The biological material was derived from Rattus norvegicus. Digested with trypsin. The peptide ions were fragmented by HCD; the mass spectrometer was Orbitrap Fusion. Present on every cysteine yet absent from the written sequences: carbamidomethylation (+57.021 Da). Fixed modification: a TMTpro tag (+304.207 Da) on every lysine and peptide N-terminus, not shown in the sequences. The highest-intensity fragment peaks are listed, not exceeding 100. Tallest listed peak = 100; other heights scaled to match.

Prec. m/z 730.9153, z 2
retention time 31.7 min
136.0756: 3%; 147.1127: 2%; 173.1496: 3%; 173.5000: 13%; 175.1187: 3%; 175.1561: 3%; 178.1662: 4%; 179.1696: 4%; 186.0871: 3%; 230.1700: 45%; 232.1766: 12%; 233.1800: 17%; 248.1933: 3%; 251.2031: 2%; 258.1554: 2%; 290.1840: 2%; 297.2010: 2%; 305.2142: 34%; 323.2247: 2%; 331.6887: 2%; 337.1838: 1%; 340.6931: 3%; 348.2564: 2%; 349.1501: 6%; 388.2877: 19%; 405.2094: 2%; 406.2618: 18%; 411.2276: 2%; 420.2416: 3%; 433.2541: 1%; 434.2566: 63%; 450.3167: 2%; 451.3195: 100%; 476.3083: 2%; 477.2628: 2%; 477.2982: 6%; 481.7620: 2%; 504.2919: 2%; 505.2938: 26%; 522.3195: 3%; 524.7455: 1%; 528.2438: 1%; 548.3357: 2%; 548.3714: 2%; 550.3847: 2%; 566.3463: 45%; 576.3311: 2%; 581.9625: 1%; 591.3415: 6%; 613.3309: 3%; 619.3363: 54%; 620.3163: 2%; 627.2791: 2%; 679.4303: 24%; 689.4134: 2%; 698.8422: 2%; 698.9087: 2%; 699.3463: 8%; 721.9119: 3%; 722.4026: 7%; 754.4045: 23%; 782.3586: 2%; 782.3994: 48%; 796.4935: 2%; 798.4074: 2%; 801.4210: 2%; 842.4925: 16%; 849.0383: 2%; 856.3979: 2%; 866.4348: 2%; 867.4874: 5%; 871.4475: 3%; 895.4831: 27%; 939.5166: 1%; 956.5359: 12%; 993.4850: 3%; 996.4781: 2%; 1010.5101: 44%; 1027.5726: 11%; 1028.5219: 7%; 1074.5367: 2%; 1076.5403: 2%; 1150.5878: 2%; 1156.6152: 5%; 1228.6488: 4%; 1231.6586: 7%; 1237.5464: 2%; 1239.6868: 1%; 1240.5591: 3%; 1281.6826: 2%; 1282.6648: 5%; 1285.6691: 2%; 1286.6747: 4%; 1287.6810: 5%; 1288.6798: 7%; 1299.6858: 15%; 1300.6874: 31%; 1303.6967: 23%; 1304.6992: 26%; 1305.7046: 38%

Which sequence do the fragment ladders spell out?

Neutral mass 1459.816 Da (precursor m/z 730.9153, 2+).

The y series goes from the C-terminus, and its starting value is water plus a proton (19.018):
y1 451.3195: +432.3017 = K(+304.21)
y2 566.3463: +115.0268 = D
y3 679.4303: +113.0840 = L/I
y4 842.4925: +163.0622 = Y
y5 956.5359: +114.0434 = N
y6 1027.5726: +71.0367 = A
Taking the last y ion from MH+ leaves 433.25 = E with the terminal +304.21

Beginning at a proton (1.007), read the b ions from the N-terminus:
b1 434.2566: +433.2493 = E with the terminal +304.21
b2 505.2938: +71.0372 = A
b3 619.3363: +114.0425 = N
b4 782.3994: +163.0631 = Y
b5 895.4831: +113.0837 = L/I
b6 1010.5101: +115.0270 = D
End of the b ladder to MH+ - H2O: 432.30 = K(+304.21)

The spectrum matches EANYIDK, whose calculated mass is 1459.817 Da. The ladders do not distinguish L from I.

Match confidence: 99%
Ions assigned: 451.3195 = y1, 434.2566 = b1, 619.3363 = b3, 782.3994 = b4, 566.3463 = y2, 1010.5101 = b6, 305.2142 = cleaved tag, 895.4831 = b5, 505.2938 = b2, 679.4303 = y3, 754.4045 = a4, 406.2618 = a1, 842.4925 = y4, 956.5359 = y5, 1027.5726 = y6, 722.4026 = parent-17^2+, 477.2982 = a2, 591.3415 = a3, 349.1501 = internal ANY, 867.4874 = a5, 136.0756 = imm(Y), 186.0871 = internal AN, 993.4850 = b6-17, 721.9119 = parent-18^2+, 548.3357 = y2-18, 939.5166 = y5-17